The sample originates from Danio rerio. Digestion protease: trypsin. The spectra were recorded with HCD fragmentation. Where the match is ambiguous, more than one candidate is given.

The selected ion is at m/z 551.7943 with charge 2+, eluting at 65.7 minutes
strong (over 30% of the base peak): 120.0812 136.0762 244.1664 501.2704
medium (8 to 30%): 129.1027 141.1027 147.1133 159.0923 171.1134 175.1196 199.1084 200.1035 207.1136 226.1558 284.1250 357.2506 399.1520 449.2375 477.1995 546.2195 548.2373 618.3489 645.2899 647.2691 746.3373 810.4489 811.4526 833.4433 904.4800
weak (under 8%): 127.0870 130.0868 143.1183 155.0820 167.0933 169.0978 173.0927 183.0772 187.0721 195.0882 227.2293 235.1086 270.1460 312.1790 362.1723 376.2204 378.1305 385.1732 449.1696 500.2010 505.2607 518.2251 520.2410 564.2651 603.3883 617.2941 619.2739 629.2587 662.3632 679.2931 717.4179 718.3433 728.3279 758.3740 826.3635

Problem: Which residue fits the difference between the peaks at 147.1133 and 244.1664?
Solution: The gap is 97.0531, which matches proline (P), residue mass 97.0528.

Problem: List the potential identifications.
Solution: TPADDFVIPK, probability 0.99

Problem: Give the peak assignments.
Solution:
mz,ion
120.0812,F immonium
129.1027,y(1)-H2O
130.0868,y(1)-NH3
141.1027,internal PA-CO
147.1133,y(1)
169.0978,internal PA
171.1134,a(2)
187.0721,internal AD
199.1084,b(2)
226.1558,y(2)-H2O
244.1664,y(2)
270.1460,b(3)
284.1250,internal PAD
357.2506,y(3)
362.1723,internal DFV
378.1305,internal DDF
385.1732,b(4)
399.1520,internal PADD
449.1696,internal ADDF
477.1995,internal DDFV
500.2010,b(5)
501.2704,y(9)^2+
546.2195,internal PADDF
603.3883,y(5)
619.2739,a(6)
629.2587,b(6)-H2O
645.2899,internal PADDFV
647.2691,b(6)
718.3433,a(7)
728.3279,b(7)-H2O
746.3373,b(7)
833.4433,y(7)
904.4800,y(8)